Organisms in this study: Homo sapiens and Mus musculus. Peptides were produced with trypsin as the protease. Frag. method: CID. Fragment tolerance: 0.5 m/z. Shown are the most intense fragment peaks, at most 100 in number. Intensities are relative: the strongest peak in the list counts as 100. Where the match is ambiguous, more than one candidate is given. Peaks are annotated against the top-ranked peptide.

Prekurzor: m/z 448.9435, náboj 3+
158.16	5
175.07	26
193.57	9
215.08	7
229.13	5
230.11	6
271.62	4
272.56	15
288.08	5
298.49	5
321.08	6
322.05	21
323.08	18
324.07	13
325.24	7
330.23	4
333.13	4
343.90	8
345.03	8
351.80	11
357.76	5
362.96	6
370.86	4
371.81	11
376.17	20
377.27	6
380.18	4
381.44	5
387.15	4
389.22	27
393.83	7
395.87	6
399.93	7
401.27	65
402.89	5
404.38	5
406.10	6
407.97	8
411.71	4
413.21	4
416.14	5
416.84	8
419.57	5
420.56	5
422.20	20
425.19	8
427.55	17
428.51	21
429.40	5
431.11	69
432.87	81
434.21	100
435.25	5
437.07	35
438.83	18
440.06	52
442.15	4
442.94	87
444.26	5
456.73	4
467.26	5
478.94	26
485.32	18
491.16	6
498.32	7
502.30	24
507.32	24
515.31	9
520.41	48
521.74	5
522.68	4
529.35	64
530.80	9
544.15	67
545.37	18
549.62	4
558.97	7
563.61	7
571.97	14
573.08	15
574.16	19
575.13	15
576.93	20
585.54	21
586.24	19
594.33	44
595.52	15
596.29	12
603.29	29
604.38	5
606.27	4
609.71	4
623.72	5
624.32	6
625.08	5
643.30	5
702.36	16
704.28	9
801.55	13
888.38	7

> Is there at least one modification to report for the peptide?
Yes. What should be reported: a TMT 6/10/11-plex tag on the N-terminus.

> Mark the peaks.
175.07 = y1, 193.57 = b1^2+, 288.08 = y2, 371.81 = b5^2+, 389.22 = y3, 422.20 = b6^2+, 442.94 = parent-H2O^3+, 478.94 = b7^2+, 485.32 = y4-NH3, 502.30 = y4, 520.41 = b8-H2O^2+, 529.35 = b8^2+, 576.93 = b9-H2O^2+, 586.24 = b9^2+ or y5-NH3, 603.29 = y5, 604.38 = y5 isotope, 704.28 = y6, 888.38 = y8

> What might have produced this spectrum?
#1 [TMT6plex]-RAPSTTLTLR - probable

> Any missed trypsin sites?
The count is 1, after R1.

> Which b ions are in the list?
b1, b5, b6, b7 and b8.

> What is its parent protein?
SH3 and multiple ankyrin repeat domains protein 3 (SHANK3, Q9BYB0, Homo sapiens), residues 758 to 767 (not unique: other genes encoding it, 1).